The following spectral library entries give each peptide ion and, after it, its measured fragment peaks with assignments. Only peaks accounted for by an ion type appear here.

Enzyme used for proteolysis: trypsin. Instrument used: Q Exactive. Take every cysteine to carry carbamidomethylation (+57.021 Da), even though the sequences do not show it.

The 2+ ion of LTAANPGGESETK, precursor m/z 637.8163
1060.480;7.8 <y11>
989.457;7.2 <y10>
918.415;20.4 <y9>
804.375;100.0 <y8>
707.322;6.7 <y7>
464.236;6.7 <y4>
359.193;4.4 <y3-H2O>
341.146;3.6 <int(PGGE)>
268.166;14.8 <b3-H2O>
248.162;8.6 <y2>
244.130;2.6 <int(TAA)>
197.129;13.5 <b2-H2O>
187.144;6.0 <a2>
173.093;2.5 <int(TA)>
147.113;5.5 <y1>
130.086;2.7 <y1-NH3>
129.102;34.4 <y1-H2O>
Match probability: 99%

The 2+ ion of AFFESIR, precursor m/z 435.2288
651.345;44.7 <y5>
504.275;17.6 <y4>
486.264;2.5 <y4-H2O>
375.234;14.7 <y3>
358.210;3.9 <y3-NH3>
219.113;2.8 <b2>
191.117;31.4 <a2>
175.118;13.4 <y1>
158.092;4.3 <y1-NH3>
120.080;100.0 <imm. F>
Match probability: 95%